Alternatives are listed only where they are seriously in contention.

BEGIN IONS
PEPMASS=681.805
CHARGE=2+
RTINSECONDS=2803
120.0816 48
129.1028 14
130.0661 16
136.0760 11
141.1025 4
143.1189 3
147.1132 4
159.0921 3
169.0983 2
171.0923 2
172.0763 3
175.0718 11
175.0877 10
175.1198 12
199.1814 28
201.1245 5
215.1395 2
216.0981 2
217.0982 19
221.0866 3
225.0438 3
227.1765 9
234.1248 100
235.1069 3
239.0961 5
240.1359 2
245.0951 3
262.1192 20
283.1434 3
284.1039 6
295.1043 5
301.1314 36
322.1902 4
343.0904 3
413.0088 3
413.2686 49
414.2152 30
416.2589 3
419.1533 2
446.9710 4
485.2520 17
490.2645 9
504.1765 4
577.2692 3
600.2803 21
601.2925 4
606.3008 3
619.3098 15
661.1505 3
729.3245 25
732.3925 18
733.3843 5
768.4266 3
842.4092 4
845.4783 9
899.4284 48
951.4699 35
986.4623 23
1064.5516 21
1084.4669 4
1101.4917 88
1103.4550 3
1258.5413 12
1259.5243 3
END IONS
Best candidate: (carb)-FWSGLEDYFR
P(correct): 0.90
Mods: carbamylation on the N-terminus
Monoisotopic mass: 1361.6041 Da
Bond coverage: 8 of 9
Species: Homo sapiens
Measured neutral mass: 1361.595 Da
Marked peaks:
120.0816 → imm. F
899.4284 → y7
729.3245 → y5
986.4623 → y8
600.2803 → y4
485.2520 → y3
175.1198 → y1
136.0760 → imm. Y
842.4092 → y6
322.1902 → y2
159.0921 → imm. W

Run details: This one is from Homo sapiens. Fragmentation used: HCD.